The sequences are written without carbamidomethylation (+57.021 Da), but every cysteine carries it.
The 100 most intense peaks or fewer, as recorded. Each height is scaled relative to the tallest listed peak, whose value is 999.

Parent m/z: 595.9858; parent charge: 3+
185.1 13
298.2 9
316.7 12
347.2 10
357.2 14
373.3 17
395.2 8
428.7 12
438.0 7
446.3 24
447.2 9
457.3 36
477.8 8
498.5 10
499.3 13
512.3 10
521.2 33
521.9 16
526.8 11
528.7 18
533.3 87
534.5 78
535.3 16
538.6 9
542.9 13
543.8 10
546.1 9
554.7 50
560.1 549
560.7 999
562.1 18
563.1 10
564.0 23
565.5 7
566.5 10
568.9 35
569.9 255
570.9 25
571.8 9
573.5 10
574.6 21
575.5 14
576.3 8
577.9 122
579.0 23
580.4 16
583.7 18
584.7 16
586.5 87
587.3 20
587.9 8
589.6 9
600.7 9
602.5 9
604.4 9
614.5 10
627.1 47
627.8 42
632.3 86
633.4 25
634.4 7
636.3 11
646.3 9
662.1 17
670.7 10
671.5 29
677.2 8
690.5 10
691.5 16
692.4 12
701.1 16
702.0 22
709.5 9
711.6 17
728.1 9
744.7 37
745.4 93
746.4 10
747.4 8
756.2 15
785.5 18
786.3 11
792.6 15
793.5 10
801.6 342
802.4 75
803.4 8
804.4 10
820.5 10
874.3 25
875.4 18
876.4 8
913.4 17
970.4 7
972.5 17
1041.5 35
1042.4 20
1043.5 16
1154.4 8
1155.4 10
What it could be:
1) AILFNHESEIVSVAQ[Deamidated]K 0.95
PTMs: deamidation on Q15
Calculated monoisotopic mass: 1784.9309 Da
Precursor error: +2.6 ppm
Bond coverage: 7 of 15
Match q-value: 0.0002
From protein: Glycerol kinase (glpK, A0AAC9W3D5)
Neutral mass: 1784.936 Da
Order taken from the database: A1-I2, N5-E9, V13-K16
Annotated peaks:
  446.3 y4+
  533.3 y5+
  632.3 y6+
  745.4 y7+
  671.5 y12++
  744.7 y13++
  801.6 y14++
  1041.5 b9+
  521.2 b9++
  577.9 b10++
  627.8 b11++
  568.9 b10-H2O++
  447.2 y4+ iso1
  633.4 y6+ iso1
  746.4 y7+ iso1
  1042.4 b9+ iso1

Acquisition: The sample was sourced from Eubacterium limosum. Sample conditions: strain: ATCC 8486; genome: CP019962.1; material: cells; treatment: gamma-butyrobetaine as growth substrate; dose: 50 mM; medium: defined anaerobic low salt medium. Proteolysis was carried out with trypsin. Spectra were acquired on Orbitrap Fusion. Fragment masses are of low resolution, good to about 0.5 m/z.